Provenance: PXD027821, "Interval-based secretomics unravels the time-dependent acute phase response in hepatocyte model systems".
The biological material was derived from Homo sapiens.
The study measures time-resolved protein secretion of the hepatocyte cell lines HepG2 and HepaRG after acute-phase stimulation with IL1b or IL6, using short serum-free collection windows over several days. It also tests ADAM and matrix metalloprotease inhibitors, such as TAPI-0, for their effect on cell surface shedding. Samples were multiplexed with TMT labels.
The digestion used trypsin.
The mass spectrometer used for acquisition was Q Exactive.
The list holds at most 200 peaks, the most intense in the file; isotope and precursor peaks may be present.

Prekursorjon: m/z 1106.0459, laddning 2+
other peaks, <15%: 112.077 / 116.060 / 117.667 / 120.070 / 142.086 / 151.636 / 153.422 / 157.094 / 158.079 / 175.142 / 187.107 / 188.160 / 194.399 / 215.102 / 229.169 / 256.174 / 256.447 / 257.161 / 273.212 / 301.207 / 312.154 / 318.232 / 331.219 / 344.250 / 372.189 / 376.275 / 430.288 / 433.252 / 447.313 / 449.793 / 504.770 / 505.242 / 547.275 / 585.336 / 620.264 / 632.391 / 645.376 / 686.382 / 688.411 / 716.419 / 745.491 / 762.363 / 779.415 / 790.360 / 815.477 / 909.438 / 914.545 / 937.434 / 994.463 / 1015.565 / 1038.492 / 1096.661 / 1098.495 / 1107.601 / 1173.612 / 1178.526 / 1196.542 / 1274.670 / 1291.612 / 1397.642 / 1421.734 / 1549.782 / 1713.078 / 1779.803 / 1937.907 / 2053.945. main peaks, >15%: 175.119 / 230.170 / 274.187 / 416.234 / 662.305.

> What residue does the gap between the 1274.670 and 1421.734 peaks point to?
With a residue mass of 147.068, phenylalanine (F) matches the gap of 147.064.

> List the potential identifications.
[+229.1629]-ADMDQFTASISETPVDVR
Conf.: firm, 99%

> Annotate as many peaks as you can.
175.119 = y1+; 274.187 = y2+; 585.336 = y5+; 686.382 = y6+; 1173.612 = y11+; 1274.670 = y12+; 1421.734 = y13+; 1549.782 = y14+; 301.207 = b1+; 416.234 = b2+; 547.275 = b3+; 662.305 = b4+; 790.360 = b5+; 937.434 = b6+; 1196.542 = b9+; 1937.907 = b16+; 257.161 = y2-NH3+; 372.189 = y3-NH3+; 1178.526 = b9-H2O+; 1291.612 = b10-H2O+; 273.212 = a1+; 762.363 = a5+; 909.438 = a6+; 187.107 = internal-VD-CO; 215.102 = internal-VD; 312.154 = internal-PVD; 230.170 = cleaved tag

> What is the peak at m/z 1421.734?
The peak at m/z 1421.734 is assigned to y13+, which represents the last 13 residues (FTASISETPVDVR), charge 1+.

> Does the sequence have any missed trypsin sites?
No site was missed.